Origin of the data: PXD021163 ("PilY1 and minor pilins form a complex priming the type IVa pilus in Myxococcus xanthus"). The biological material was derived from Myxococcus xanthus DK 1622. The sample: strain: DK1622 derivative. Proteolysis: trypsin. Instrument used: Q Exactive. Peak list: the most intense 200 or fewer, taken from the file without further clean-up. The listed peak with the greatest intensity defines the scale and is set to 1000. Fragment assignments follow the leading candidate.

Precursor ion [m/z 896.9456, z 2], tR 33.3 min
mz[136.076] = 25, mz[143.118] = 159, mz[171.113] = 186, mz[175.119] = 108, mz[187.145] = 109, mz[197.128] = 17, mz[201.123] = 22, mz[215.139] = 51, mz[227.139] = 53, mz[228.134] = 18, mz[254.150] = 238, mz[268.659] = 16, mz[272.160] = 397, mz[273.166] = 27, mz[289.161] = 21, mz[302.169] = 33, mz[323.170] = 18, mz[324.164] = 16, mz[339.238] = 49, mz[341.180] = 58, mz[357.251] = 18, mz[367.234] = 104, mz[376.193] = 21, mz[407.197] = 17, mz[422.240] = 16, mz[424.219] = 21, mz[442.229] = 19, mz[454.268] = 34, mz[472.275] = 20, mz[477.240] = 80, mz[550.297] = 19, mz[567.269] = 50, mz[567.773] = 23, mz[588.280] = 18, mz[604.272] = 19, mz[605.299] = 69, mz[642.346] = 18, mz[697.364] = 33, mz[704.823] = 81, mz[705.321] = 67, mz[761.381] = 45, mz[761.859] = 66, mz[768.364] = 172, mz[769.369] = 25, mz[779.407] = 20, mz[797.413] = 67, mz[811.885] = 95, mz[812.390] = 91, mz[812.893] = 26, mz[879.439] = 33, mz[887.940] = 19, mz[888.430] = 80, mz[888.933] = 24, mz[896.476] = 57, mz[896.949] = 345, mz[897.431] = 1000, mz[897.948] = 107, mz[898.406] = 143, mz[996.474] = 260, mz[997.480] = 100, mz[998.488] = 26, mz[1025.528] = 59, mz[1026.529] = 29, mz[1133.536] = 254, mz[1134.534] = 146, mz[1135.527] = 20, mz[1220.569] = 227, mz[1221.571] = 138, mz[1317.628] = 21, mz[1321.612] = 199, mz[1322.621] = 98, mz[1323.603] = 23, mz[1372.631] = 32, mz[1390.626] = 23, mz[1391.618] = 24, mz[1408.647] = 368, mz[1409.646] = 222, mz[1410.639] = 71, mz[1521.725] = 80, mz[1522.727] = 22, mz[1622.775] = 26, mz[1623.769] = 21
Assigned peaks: 175.119 = y1 +R, 289.161 = y2 +N, 376.193 = y3 +S, 477.240 = y4 +T, 605.299 = y5 +Q, 768.364 = y6 +Y, 996.474 = y8 +VE, 1133.536 = y9 +H, 567.269 = y9++, 1220.569 = y10 +S, 1321.612 = y11 +T, 1408.647 = y12 +S, 704.823 = y12++, 1521.725 = y13 +I, 1622.775 = y14 +T, 811.885 = y14++, 171.113 = b2 +GI, 272.160 = b3 +T, 472.275 = b5 +IS, 797.413 = b8 +TSH, 1025.528 = b10 +VE, 588.280 = y5-NH3, 1390.626 = y12-H2O, 1391.618 = y12-NH3, 254.150 = b3-H2O, 367.234 = b4-H2O, 454.268 = b5-H2O, 642.346 = b7-H2O, 779.407 = b8-H2O, 143.118 = a2, 887.940 = prec-H2O++, 888.430 = prec-NH3++, 896.949 = prec++, 187.145 = internal-IT-CO, 197.128 = internal-IT-H2O, 201.123 = internal-IS, 215.139 = internal-IT, 302.169 = internal-TIS, 324.164 = internal-SHV, 136.076 = immonium Y, 273.166 = b3 isotope, 567.773 = y9++ isotope, 705.321 = y12++ isotope, 769.369 = y6 isotope, 812.390 = y14++ isotope, 812.893 = y14++ 2nd isotope, 888.933 = prec-NH3++ isotope, 997.480 = y8 isotope, 998.488 = y8 2nd isotope, 1026.529 = b10 isotope, 1134.534 = y9 isotope, 1221.571 = y10 isotope, 1322.621 = y11 isotope, 1409.646 = y12 isotope, 1410.639 = y12 2nd isotope, 1522.727 = y13 isotope, 1623.769 = y14 isotope
Best candidate: GITISTSHVEYQTSNR
Chance of being right: 0.99
Mods: none; Monoisotopic mass: 1791.8751 Da; Precursor error: +0.8 ppm; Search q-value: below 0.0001; Precursor neutral mass: 1791.877 Da; Order not shown by the fragments: G1-I2, V9-E10